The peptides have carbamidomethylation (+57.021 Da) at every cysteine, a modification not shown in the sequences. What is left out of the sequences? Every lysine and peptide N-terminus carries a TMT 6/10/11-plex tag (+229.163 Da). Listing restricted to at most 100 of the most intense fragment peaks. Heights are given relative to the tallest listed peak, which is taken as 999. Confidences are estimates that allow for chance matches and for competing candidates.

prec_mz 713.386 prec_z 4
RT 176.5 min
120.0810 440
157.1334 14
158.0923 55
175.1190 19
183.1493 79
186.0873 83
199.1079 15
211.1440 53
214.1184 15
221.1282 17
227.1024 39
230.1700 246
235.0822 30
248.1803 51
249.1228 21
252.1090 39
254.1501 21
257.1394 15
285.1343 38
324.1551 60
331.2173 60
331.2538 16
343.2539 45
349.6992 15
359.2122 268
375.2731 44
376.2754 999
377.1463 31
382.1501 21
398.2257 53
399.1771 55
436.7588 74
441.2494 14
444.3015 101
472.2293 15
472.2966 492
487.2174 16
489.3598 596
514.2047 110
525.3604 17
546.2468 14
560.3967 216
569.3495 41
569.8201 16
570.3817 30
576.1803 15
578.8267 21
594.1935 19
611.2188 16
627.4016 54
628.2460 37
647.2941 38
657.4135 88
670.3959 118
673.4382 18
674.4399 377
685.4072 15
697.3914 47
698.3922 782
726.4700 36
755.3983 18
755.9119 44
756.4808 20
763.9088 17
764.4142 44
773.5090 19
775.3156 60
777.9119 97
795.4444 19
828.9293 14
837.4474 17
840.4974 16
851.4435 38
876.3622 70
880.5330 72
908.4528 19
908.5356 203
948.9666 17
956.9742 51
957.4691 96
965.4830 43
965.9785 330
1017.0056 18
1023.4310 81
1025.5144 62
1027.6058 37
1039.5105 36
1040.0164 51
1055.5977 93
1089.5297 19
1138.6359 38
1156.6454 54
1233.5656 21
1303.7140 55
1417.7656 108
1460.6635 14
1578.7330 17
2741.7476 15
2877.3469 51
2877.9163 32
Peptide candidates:
1) ELPEPLFTFNHFNDFVNAIK: secure, 99%
Elemental formula: C130[13C]8H202N28[15N]2O35 | Calculated mass: 2849.5158 Da | Bond coverage: 18 of 19 | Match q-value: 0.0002 | From protein: Rho GTPase-activating protein 12 (ARHGAP12, Q8IWW6) | Location: 736-755 | Organism: Homo sapiens | Observed mass: 2849.515 Da | Order taken from the database: N13-D14
What each peak is: 376.2754: y1, 489.3598: y2, 560.3967: y3, 674.4399: y4, 773.5090: y5, 359.2122: b1, 472.2966: b2, 569.3495: b3, 698.3922: b4, 795.4444: b5, 908.5356: b6, 1055.5977: b7, 1156.6454: b8, 1303.7140: b9, 1417.7656: b10, 777.9119: b11^2, 851.4435: b12^2, 965.9785: b14^2, 1039.5105: b15^2, 657.4135: y4-NH3, 756.4808: y5-NH3, 1138.6359: b8-H2O, 956.9742: b14-H2O^2, 957.4691: b14-NH3^2, 331.2173: a1, 444.3015: a2, 670.3959: a4, 880.5330: a6, 1027.6058: a7, 158.0923: internal NA-CO, 183.1493: internal LP-CO, 186.0873: internal NA, 199.1079: internal PE-CO, 211.1440: internal LP, 214.1184: internal VN, 221.1282: internal FT-CO, 227.1024: internal PE, 249.1228: internal FT, 252.1090: internal NH, 257.1394: internal HF-CO, 285.1343: internal HF, 324.1551: internal PEP, 377.1463: internal FND, 399.1771: internal FNH, 514.2047: internal HFND, 546.2468: internal FNHF, 120.0810: Imm-F, 230.1700: whole tag, 1040.0164: b15^2+i

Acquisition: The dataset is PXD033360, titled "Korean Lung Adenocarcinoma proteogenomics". The sample material stems from Homo sapiens. Experimental condition: material: lung tissue; clinical group: never-smoker lung adenocarcinoma without EGFR or ALK alteration; extract: tryptic peptides, high-pH reversed-phase fraction, global proteome; fraction: 16. Proteins were subjected to digestion with trypsin. Fragmentation by HCD; spectra measured on Q Exactive.